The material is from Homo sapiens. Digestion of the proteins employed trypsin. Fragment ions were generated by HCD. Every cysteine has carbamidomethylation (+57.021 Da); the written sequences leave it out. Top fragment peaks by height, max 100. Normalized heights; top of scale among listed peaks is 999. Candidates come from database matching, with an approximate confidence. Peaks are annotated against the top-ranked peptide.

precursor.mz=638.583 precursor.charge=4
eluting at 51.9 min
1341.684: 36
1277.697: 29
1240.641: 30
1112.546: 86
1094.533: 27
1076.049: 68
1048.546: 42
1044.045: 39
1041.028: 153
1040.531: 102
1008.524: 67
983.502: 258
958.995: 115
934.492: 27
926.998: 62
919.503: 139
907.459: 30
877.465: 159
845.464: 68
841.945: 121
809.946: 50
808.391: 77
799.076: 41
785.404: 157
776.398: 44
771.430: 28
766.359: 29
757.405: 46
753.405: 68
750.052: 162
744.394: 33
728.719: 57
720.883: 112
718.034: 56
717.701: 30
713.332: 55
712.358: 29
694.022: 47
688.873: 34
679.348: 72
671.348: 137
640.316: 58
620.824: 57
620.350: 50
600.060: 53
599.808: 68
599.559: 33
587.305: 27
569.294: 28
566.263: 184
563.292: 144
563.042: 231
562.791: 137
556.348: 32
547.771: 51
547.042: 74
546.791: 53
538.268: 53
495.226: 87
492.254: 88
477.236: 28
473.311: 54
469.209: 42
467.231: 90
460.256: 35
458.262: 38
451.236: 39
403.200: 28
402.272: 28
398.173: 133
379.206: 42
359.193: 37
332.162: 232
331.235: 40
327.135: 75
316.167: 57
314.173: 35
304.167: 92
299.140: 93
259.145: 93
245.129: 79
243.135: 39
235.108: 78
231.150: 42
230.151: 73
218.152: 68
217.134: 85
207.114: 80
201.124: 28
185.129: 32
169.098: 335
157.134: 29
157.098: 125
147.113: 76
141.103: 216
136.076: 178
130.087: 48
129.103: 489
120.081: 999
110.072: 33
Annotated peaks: y1 (147.113) | y2 (218.152) | y3 (331.235) | y4 (402.272) | y5 (473.311) | y6 (620.350) | y7 (757.405) | y7²⁺ (379.206) | y9 (983.502) | y9²⁺ (492.254) | y10 (1112.546) | y11 (1240.641) | y11²⁺ (620.824) | y12 (1341.684) | y12²⁺ (671.348) | y13²⁺ (720.883) | y14²⁺ (785.404) | y15²⁺ (841.945) | y16²⁺ (877.465) | y17²⁺ (958.995) | y18²⁺ (1040.531) | y18³⁺ (694.022) | y19²⁺ (1076.049) | y19³⁺ (717.701) | y20³⁺ (750.052) | y20⁴⁺ (562.791) | y21³⁺ (799.076) | y21⁴⁺ (599.559) | b2 (157.098) | b3 (304.167) | y1-NH3 (130.087) | y2-NH3 (201.124) | y6-CH4SO (556.348) | y9-CH4SO (919.503) | y9-CH4SO²⁺ (460.256) | y10-CH4SO (1048.546) | y10-H2O (1094.533) | y10-H2O²⁺ (547.771) | y12-CH4SO (1277.697) | y14-CH4SO²⁺ (753.405) | y15-CH4SO²⁺ (809.946) | y16-CH4SO²⁺ (845.464) | y17-CH4SO²⁺ (926.998) | y18-CH4SO²⁺ (1008.524) | y19-CH4SO²⁺ (1044.045) | b14-NH3²⁺ (776.398) | a2 (129.103) | internal PA-CO (141.103) | internal AI-CO (157.134) | internal PA (169.098) | internal AI (185.129) | internal AY-CO (207.114) | internal FP-CO (217.134) | internal TK (230.151) | internal AY (235.108) | internal IE (243.135) | internal FP (245.129) | internal YY-CO (299.140) | internal AIE (314.173) | internal FPA (316.167) | internal YY (327.135) | internal PAY (332.162) | internal TKE (359.193) | internal AYY (398.173) | internal M(+15.99)AAL (403.200) | internal EVTK (458.262) | internal AYYA (469.209) | internal YAIE (477.236) | internal PAYY (495.226) | internal PAYYA (566.263) | internal PAYYAI (679.348) | Imm-H (110.072) | Imm-F (120.081) | Imm-Y (136.076) | y20⁴⁺ M+1 (563.042) | y20⁴⁺ M+2 (563.292) | y21⁴⁺ M+1 (599.808) | y21⁴⁺ M+2 (600.060) | y19³⁺ M+1 (718.034) | y18²⁺ M+1 (1041.028)
Peptide candidates:
* GVFPAYYAIEVTKEPEHM(+15.99)AALAK (very strong)
Chemical formula: C118H179N27O34S
Calculated monoisotopic mass: 2550.2828 Da
From protein: C-Jun-amino-terminal kinase-interacting protein 1 (MAPK8IP1, Q9UQF2)
Species: Homo sapiens
Precursor neutral mass: 2550.303 Da
Order taken from the database: G1-V2, P15-E16